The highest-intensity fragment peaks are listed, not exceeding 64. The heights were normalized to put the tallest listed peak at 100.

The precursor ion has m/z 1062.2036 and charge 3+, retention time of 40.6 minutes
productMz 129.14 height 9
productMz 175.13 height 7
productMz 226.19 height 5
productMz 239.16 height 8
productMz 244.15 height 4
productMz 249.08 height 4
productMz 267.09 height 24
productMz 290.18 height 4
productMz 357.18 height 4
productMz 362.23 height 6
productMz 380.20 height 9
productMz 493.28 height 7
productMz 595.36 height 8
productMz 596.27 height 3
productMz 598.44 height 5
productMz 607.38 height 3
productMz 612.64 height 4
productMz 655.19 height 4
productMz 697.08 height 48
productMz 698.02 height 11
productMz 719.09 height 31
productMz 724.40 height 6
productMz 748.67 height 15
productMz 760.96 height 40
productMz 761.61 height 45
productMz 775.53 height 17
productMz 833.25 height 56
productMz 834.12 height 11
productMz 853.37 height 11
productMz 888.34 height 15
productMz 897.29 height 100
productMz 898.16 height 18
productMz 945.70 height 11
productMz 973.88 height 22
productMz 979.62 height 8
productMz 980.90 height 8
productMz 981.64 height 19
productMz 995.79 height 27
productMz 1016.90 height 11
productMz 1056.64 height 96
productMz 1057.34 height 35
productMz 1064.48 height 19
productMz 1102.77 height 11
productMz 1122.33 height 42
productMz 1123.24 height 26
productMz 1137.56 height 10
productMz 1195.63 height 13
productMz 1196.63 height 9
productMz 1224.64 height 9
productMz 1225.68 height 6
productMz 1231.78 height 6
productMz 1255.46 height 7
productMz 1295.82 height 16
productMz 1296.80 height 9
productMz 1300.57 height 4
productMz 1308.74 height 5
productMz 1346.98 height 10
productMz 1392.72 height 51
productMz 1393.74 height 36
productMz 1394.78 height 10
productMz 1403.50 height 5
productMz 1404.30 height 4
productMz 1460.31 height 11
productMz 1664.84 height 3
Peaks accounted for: y1 +R 175.13 | y4 +WYA 595.36 | y5 +E 724.40 | y6 +E 853.37 | y7 +K 981.64 | y9 +GV 1137.56 | y10 +S 1224.64 | y12 +PA 1392.72 | y12²⁺ 697.08 | y13²⁺ +K 760.96 | y17²⁺ 995.79 | y23²⁺ 1346.98 | y24²⁺ +L 1403.50 | y25³⁺ +L 973.88 | y26³⁺ +E 1016.90 | b2 +HE 267.09 | b3 +L 380.20 | b4 +L 493.28 | b5 +N 607.38 | b11 1308.74 | b11²⁺ 655.19 | b12²⁺ +Q 719.09 | b13²⁺ +L 775.53 | b14 +D 1664.84 | b14²⁺ 833.25 | b15²⁺ +K 897.29 | b16²⁺ +P 945.70 | b20²⁺ 1102.77 | b2-H2O 249.08 | b3-H2O 362.23 | a2 239.16 | b10 or y20²⁺ 1195.63 | y11 or b23²⁺ 1295.82 | precursor-H2O³⁺ 1056.64 | y4 M+1 596.27 | y10 M+1 1225.68 | y12 M+1 1393.74
Interpretation: HELLNSTREDLQLDKPASGVKEEWYAR
How sure: confident, 99%
Modifications: none | Elemental formula: C139H218N40O46 | Calculated mass: 3183.5949 Da | Share of listed intensity explained: 68% | Backbone bonds with an ion: 19 of 26 | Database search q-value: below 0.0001 | Protein: General transcription factor II-I (Gtf2i, Q9ESZ8) | Taxon: Mus musculus | Precursor neutral mass: 3183.589 Da

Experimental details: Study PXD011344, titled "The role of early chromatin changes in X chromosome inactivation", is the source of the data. Material from Mus musculus was analysed. Conditions of this sample: strain: TX1072 female embryonic stem cell line or derived clone; material: embryonic stem cell nuclear extract; extract: anti-FLAG immunoprecipitation, on-bead digest. Proteolysis was carried out with trypsin. Mass spectrometer: Orbitrap Fusion. Fragmentation method: HCD. Fragments were measured at unit resolution, so match them within 0.5 m/z.